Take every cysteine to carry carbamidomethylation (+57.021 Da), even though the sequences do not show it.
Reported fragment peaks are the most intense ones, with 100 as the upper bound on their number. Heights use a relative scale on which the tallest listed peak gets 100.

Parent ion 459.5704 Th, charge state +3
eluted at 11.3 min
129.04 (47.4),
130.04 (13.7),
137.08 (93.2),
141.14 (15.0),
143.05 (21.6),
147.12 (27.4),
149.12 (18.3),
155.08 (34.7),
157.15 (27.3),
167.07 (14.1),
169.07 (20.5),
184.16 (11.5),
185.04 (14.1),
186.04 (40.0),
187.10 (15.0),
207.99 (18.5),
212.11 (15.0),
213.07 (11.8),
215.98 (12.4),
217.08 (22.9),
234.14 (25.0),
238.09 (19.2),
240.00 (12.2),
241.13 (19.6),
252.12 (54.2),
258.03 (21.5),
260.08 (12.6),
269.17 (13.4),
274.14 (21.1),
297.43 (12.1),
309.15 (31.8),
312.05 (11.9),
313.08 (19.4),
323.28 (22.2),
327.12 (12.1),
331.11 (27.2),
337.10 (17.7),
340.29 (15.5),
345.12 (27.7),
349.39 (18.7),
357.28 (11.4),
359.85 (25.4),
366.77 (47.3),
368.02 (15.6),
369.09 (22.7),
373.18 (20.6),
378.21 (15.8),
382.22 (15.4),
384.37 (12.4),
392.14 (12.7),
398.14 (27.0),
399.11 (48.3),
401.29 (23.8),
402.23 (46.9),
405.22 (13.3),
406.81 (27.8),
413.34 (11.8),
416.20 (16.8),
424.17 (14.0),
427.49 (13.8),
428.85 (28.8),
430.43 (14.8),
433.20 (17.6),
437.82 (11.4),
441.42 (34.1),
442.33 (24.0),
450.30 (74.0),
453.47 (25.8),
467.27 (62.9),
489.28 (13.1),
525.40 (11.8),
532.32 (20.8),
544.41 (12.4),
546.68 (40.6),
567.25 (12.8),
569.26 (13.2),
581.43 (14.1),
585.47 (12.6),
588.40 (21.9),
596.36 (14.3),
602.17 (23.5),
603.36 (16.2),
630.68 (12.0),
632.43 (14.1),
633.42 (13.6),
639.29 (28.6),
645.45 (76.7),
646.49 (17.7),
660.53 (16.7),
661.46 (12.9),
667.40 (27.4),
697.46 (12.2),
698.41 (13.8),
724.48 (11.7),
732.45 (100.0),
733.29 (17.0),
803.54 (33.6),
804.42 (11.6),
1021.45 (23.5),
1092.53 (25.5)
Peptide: VGQADDSTK(+8.01)PTNK(+8.01)
Match probability: 0.99
Other candidates: none close
Modified residues: a heavy SILAC label on K9 and a heavy SILAC label on K13 | Formula: C43[13C]12H93N13[15N]4O23 | Mass error: -1.5 ppm | Matched intensity: 18% | Cleavages seen: 8 of 12 | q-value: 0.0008 | Observed mass: 1375.689 Da
Annotation:
* 137.08 = y1-H2O
* 467.27 = y4
* 129.04 = a2
* 546.68 = y10++
* 155.08 = y1
* 639.29 = y12++
* 157.15 = b2
* 1092.53 = y10
* 1021.45 = y9
* 337.10 = b7++
* 269.17 = y2

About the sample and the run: Sample from Homo sapiens. Sample conditions: strain: HEK293 Flp-In T-REx; material: whole cell lysate; medium: SILAC DMEM high glucose with 10% dialyzed FBS; time: 72 h after siRNA transfection; silac mix: TRABD siRNA versus non-targeting siRNA. Proteins were digested with trypsin. Which instrument and fragmentation? Orbitrap Ascend and HCD. Low-resolution MS/MS; allow 0.5 m/z on fragment masses.